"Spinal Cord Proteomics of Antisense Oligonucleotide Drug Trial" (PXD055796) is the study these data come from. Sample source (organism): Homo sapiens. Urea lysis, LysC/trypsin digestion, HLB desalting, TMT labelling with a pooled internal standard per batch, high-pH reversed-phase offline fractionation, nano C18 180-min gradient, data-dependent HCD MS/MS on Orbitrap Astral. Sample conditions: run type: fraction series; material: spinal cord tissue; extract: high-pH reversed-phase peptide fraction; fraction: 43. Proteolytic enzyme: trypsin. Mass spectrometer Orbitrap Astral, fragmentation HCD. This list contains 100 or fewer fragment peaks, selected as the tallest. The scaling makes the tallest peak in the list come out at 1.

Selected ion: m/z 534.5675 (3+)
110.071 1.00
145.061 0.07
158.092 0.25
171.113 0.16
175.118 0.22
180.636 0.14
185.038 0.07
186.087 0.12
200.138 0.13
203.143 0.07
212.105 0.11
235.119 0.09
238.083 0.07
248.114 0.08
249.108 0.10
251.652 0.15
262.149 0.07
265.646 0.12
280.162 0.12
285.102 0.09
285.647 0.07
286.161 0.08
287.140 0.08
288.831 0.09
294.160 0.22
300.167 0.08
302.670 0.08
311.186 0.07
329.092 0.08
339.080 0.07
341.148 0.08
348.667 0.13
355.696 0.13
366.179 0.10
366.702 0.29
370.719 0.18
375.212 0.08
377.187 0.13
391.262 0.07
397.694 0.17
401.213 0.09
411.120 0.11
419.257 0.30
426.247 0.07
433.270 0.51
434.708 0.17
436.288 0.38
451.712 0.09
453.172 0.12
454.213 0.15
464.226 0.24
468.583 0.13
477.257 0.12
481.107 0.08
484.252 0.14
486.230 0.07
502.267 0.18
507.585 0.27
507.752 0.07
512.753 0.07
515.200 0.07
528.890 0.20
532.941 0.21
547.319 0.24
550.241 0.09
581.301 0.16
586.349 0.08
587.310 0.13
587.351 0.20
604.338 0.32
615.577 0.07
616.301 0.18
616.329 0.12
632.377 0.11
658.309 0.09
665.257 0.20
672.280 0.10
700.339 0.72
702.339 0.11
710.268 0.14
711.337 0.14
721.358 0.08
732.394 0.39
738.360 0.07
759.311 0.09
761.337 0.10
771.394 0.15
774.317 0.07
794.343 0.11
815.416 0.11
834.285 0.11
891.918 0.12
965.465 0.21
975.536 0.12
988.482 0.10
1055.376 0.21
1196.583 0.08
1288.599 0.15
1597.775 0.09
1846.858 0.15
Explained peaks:
- y1, 175.118
- y2, 262.149
- y5, 550.241
- y6, 710.268
- y9, 1055.376
- b1, 419.257
- b2, 547.319
- b3, 604.338
- b4, 732.394
- y1-NH3, 158.092
- b3-NH3, 587.310
- a1, 391.262
- p-NH3^3, 528.890
Best hit: (+304.21)-NQGQC(+57.02)C(+57.02)C(+57.02)AGSR (99%)
Modified residues: a TMTpro tag on the N-terminus, carbamidomethylation on C5, carbamidomethylation on C6 and carbamidomethylation on C7 | Formula: C53[13C]7H101N21[15N]2O22S3 | Monoisotopic mass: 1600.6829 Da | Backbone bonds with an ion: 8 of 10 | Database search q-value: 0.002 | Protein match: Aldehyde dehydrogenase, mitochondrial (ALDH2, P05091) | Residues: 314-324 | Species: Homo sapiens | Cleavage: one end was not made by the enzyme | Order not shown by the fragments: C7-G9